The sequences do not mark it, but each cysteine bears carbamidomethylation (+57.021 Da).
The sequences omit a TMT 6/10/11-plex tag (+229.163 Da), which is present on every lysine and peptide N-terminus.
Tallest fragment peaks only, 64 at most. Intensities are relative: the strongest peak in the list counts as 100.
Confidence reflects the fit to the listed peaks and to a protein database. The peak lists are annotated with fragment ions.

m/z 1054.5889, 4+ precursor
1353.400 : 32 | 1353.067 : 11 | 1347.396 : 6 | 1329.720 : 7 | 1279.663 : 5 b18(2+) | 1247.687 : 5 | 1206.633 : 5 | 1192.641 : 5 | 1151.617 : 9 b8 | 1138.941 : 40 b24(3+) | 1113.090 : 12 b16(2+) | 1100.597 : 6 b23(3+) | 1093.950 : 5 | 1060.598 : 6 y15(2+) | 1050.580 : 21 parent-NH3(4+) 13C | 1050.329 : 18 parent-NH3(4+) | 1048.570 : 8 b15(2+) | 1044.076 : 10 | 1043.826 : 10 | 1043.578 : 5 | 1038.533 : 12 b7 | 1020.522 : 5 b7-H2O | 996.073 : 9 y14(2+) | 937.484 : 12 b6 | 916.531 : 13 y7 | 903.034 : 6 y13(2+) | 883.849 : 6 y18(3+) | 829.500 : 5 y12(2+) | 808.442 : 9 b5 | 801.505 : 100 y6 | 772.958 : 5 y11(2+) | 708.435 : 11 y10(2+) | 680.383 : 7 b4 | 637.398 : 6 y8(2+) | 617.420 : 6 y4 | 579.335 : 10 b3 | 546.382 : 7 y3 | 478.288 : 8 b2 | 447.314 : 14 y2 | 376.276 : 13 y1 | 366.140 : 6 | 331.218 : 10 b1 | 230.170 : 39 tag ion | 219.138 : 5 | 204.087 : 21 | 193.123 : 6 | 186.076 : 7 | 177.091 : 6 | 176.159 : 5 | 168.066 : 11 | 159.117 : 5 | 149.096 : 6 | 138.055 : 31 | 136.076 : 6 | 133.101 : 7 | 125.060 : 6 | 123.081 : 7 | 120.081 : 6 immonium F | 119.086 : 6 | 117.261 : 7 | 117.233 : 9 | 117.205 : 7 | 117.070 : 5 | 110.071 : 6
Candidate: TFTTQETITNAETAKEWFLEAAKDPSAVAK (very high, 99%)
Matched intensity: 61%
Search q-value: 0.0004
Neutral mass: 4214.326 Da

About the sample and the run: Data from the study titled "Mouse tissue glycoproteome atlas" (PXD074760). Sample source (organism): Mus musculus. Recorded for this sample: strain: C57BL/6N; material: small intestine; extract: glycopeptide enriched (ZIC-HILIC); sex: 5 male and 5 female mice plus pooled reference in one TMT set. The peptides come from proteins digested with trypsin. Acquisition details: instrument Orbitrap Exploris 240, fragmentation HCD.